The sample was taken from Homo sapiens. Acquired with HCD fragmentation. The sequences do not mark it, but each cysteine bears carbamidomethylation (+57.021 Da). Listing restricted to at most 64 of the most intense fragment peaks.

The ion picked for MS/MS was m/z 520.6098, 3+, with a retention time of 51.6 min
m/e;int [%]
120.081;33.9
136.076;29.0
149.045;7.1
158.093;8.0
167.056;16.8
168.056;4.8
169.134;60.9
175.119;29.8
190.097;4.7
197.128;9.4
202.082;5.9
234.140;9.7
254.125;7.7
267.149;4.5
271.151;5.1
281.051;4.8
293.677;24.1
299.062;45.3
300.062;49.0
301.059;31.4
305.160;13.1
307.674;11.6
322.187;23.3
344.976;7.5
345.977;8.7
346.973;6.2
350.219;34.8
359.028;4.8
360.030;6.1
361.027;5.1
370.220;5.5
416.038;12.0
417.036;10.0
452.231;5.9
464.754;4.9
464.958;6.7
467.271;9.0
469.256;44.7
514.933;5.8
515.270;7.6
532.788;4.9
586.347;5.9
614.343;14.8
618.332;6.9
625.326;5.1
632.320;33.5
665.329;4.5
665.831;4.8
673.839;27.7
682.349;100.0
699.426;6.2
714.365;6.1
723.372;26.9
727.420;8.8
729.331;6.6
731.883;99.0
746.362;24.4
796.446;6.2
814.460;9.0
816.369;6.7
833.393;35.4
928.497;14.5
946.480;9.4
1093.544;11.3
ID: PVNRFLSNYFFR
Chance of being right: 99%
PTMs: none; Chemical formula: C75H106N20O17; Theoretical neutral mass: 1558.8045 Da; Backbone bonds with an ion: 11 of 11; From protein: Uronyl 2-sulfotransferase (UST, Q9Y2C2); Location: 191-202; Protein's organism: Homo sapiens; Measured neutral mass: 1558.808 Da
Assigned peaks:
imm. F 120.081
imm. Y 136.076
y1-NH3 158.093
a2 169.134
y1 175.119
b2 197.128
int SN 202.082
b4(2+) 234.140
int NR 271.151
y2-NH3 305.160
b5(2+) 307.674
y2 322.187
int VNR 370.220
y3-NH3 452.231
b8(2+) 464.754
b4 467.271
y3 469.256
parent-NH3(3+) 514.933
parent-NH3(3+) isotope 515.270
a5 586.347
b5 614.343
y9(2+) 625.326
y4 632.320
y10-NH3(2+) 673.839
y10(2+) 682.349
a6 699.426
y11-NH3(2+) 723.372
b6 727.420
y5-NH3 729.331
y11(2+) 731.883
y5 746.362
b7-H2O 796.446
b7 814.460
y6-NH3 816.369
y6 833.393
b8 928.497
y7 946.480
y8 1093.544